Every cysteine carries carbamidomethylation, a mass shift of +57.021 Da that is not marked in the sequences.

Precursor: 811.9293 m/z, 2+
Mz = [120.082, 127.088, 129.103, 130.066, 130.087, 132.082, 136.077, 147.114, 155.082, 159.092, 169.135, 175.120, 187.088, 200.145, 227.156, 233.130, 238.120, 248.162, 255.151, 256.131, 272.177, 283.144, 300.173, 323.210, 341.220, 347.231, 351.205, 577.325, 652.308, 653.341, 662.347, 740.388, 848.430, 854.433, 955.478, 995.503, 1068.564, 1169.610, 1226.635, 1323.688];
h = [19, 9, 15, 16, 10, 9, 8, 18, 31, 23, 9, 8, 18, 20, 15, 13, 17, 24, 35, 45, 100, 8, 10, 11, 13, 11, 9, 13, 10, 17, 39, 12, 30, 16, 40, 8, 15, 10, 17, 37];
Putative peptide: WIPGTITNYTEVTK
How sure: very strong, 99%
Molecular formula: C75H115N17O23 | Calculated monoisotopic mass: 1621.8352 Da | Intensity explained: 68% | Cleavages seen: 11 of 13 | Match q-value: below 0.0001 | Neutral mass: 1621.844 Da | Order not shown by the fragments: W1-I2, T10-E11
Fragment ions:
- 127.088: internal-PG-CO
- 129.103: y1-H2O
- 130.087: y1-NH3
- 136.077: imm(Y)
- 147.114: y1
- 155.082: internal-PG
- 159.092: imm(W)
- 238.120: internal-PGT-H2O
- 248.162: y2
- 256.131: internal-PGT
- 272.177: a2
- 300.173: b2
- 347.231: y3
- 577.325: y5
- 653.341: y12-H2O++
- 662.347: y12++
- 740.388: y6
- 854.433: y7
- 955.478: y8
- 1068.564: y9
- 1169.610: y10
- 1226.635: y11
- 1323.688: y12

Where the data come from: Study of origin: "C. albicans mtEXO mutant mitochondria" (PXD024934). The origin of the sample is Candida albicans. Sample conditions: material: isolated mitochondria; extract: FASP trypsin digest. The protease here was trypsin. Acquisition: HCD on LTQ Orbitrap Elite.